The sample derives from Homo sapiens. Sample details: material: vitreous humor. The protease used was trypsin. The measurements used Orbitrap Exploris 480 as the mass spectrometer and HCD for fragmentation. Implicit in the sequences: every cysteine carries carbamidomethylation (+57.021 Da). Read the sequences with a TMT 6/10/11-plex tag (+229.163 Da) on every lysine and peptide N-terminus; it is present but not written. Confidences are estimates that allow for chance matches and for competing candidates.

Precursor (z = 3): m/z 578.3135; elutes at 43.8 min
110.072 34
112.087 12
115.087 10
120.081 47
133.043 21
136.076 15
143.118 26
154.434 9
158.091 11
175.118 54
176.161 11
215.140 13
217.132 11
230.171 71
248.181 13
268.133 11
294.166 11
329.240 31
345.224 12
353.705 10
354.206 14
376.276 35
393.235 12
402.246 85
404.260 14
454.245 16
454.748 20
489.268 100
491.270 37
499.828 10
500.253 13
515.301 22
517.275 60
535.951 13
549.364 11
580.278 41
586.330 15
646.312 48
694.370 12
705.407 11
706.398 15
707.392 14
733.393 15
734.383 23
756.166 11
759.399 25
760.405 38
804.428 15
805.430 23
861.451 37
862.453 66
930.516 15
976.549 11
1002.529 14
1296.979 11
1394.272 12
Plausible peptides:
* VCPFAGILEN[Deamidated]GAVR, probability 99%
PTMs: deamidation on N10; Molecular formula: C74[13C]4H126N19[15N]O22S; Monoisotopic mass: 1731.9181 Da; Share of listed intensity explained: 49%; Bond coverage: 12 of 13; Source protein: Beta-2-glycoprotein 1 (APOH, P02749); Location: 83-96; Protein's organism: Homo sapiens; Observed mass: 1731.919 Da; Stretches of unproven order: A12-V13
Peak annotations:
| m/z | ion |
|---|---|
| 112.087 | immonium R-NH3 |
| 120.081 | immonium F |
| 133.043 | immonium C(cam) |
| 158.091 | y1-NH3 |
| 175.118 | y1 |
| 230.171 | intact tag |
| 329.240 | b1 |
| 345.224 | y3 |
| 402.246 | y4 |
| 489.268 | b2 |
| 500.253 | y5-NH3 |
| 517.275 | y5 |
| 586.330 | b3 |
| 646.312 | y6 |
| 733.393 | b4 |
| 759.399 | y7 |
| 804.428 | b5 |
| 861.451 | b6 |